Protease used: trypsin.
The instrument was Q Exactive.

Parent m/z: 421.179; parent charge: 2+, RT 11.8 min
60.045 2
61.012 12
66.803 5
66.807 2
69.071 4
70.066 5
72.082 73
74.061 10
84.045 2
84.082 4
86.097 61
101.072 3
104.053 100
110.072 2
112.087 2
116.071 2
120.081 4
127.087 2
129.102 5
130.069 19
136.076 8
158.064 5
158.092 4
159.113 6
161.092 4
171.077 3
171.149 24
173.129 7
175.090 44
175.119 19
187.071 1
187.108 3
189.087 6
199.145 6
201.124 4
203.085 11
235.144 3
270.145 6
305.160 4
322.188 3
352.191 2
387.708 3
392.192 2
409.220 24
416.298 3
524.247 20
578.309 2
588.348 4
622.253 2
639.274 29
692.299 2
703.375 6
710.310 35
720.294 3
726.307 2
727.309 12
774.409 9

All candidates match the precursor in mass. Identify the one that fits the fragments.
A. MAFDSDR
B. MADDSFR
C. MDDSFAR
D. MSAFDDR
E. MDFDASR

Option B, MADDSFR.

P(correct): 0.99
Annotation: 175.119 (y1), 322.188 (y2), 409.220 (y3), 524.247 (y4), 639.274 (y5), 710.310 (y6), 203.085 (b2), 158.092 (y1-NH3), 305.160 (y2-NH3), 392.192 (y3-NH3), 622.253 (y5-NH3), 692.299 (y6-H2O), 175.090 (a2), 187.071 (internal-AD), 60.045 (Imm-S), 104.053 (Imm-M), 112.087 (Imm-R-NH3), 120.081 (Imm-F)